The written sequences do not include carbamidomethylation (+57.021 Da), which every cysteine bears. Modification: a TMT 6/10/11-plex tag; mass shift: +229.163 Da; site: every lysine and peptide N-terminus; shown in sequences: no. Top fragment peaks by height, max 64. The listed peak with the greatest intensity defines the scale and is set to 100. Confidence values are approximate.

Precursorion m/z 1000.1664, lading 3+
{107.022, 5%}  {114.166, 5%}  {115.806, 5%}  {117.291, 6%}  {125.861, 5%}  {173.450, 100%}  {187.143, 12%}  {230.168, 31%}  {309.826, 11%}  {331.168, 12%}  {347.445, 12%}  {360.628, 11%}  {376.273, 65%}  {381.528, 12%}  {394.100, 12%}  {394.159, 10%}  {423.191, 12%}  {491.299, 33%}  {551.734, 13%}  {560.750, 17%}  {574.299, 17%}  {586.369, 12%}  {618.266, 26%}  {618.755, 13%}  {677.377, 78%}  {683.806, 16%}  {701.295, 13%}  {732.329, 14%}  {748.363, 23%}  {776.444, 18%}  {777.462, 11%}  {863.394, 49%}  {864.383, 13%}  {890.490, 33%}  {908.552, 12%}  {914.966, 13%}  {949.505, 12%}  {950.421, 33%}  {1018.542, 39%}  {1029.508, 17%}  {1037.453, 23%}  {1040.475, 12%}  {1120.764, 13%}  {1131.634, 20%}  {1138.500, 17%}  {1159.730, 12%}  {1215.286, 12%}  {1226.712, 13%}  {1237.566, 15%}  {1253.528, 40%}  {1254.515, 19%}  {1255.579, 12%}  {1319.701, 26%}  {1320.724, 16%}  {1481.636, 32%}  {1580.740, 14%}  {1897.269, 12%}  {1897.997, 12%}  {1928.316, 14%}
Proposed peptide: ASGESSDSSTDLDVVSTIQNVWDK - high, 99%
Modified residues: only the fixed ones
Elemental formula: C121[13C]8H206N30[15N]2O49
Monoisotopic mass: 2997.4820 Da
Error: -1.6 ppm
Measured neutral mass: 2997.477 Da
Order not fixed by the main ion series: A1-E4, L12-D13, S16-T17
Peaks accounted for: {"376.273": "y1", "491.299": "y2", "677.377": "y3", "776.444": "y4", "890.490": "y5", "1018.542": "y6", "1131.634": "y7", "1319.701": "y9", "574.299": "b4", "748.363": "b6", "863.394": "b7", "950.421": "b8", "1037.453": "b9", "1138.500": "b10", "1253.528": "b11", "1481.636": "b13", "230.168": "intact tag"}

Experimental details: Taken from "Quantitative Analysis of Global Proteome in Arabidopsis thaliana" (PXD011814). The analysed material came from Arabidopsis thaliana. Quantitative proteomics of Arabidopsis thaliana seedlings comparing the gr1 mutant with wild type. Samples were TMT 6-plex labelled, pooled and fractionated by high pH reverse-phase HPLC, so each run is one fraction of the mixed sample. Experimental condition: material: seedling. Proteins were proteolysed with trypsin. MS2 spectra: HCD, acquired on Q Exactive.